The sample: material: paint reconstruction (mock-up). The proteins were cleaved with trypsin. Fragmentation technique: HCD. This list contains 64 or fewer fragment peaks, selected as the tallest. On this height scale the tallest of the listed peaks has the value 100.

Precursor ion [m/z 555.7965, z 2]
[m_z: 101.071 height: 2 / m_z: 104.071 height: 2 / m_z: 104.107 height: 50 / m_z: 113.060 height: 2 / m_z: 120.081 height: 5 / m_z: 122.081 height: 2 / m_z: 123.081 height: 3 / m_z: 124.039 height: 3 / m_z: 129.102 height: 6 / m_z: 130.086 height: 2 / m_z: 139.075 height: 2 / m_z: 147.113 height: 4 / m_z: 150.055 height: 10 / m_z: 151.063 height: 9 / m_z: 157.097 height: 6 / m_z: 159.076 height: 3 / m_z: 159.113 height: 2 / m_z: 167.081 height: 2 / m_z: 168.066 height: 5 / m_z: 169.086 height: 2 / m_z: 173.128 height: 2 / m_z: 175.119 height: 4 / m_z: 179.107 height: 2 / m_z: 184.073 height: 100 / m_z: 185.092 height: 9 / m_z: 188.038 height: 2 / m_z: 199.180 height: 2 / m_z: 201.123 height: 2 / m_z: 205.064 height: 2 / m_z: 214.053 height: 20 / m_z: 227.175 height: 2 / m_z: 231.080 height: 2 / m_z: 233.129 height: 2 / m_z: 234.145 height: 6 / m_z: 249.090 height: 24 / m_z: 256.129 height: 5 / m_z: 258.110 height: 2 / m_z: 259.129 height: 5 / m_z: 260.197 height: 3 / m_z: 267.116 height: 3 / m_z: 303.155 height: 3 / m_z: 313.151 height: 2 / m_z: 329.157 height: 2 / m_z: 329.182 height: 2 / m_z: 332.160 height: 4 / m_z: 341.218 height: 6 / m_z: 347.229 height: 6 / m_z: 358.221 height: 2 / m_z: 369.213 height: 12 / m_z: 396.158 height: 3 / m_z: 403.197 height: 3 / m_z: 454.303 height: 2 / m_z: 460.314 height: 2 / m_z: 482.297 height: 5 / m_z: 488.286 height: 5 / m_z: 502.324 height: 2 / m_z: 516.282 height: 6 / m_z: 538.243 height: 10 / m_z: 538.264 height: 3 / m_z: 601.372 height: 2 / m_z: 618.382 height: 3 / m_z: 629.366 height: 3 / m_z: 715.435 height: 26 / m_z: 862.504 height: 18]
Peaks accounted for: 147.113 y1, 234.145 y2, 347.229 y3, 460.314 y4, 618.382 y6, 715.435 y7, 358.221 y7^2, 862.504 y8, 249.090 b2, 396.158 b3, 129.102 y1-H2O, 130.086 y1-NH3, 185.092 b2-CH4SO, 231.080 b2-H2O, 332.160 b3-CH4SO, 256.129 PSA internal, 369.213 PSAI internal, 403.197 FPSA internal, 482.297 PSAII internal, 120.081 immonium F
Putative peptide: TM(+15.99)FPSAIISK
Reliability: 0.99
Mods: oxidation on M2 | Molecular formula: C50H83N11O15S | Theoretical neutral mass: 1109.5791 Da | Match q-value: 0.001 | Measured neutral mass: 1109.578 Da | Order taken from the database: T1-M2, S5-A6